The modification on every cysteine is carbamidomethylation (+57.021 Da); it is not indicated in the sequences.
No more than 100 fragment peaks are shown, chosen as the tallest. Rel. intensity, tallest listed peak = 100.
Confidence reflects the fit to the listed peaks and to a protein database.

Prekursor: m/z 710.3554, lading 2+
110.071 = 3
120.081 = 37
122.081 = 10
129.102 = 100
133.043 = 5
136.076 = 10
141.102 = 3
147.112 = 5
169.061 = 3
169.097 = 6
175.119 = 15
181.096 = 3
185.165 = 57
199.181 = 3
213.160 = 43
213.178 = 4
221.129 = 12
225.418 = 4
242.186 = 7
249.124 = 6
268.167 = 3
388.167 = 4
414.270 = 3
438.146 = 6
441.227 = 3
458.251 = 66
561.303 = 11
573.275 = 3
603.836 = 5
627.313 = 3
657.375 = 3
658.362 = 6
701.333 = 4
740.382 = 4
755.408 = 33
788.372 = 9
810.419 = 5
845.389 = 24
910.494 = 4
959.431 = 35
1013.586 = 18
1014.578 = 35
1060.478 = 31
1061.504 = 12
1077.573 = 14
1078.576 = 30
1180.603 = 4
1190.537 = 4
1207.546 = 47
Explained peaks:
175.119	y1 +R
458.251	y3 +PW
573.275	y4 +D
701.333	y5 +Q
788.372	y6 +S
845.389	y7 +G
959.431	y8 +N
1060.478	y9 +T
1207.546	y10 +F
213.160	b2 +IV
441.227	y3-NH3
1190.537	y10-NH3
185.165	a2
221.129	int FT-CO
249.124	int FT
120.081	immonium F
Candidate sequences:
- IVFTNGSQDPWR	0.99
Modified residues: none
Precursor error: +1.4 ppm
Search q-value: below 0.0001
From protein: GYF domain-containing protein (A0A3Q7FFV1)
Protein positions: 384-395
Taxon: Solanum lycopersicum
Neutral mass: 1418.696 Da
Order not shown by the fragments: I1-V2, P10-W11

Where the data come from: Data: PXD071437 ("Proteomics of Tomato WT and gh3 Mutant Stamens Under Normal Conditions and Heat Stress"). Sample from Solanum lycopersicum. Experimental condition: strain: Micro-Tom; material: stamens from 10 mm floral buds. The peptides result from digestion with trypsin. The mass spectrometer used for acquisition was Q Exactive.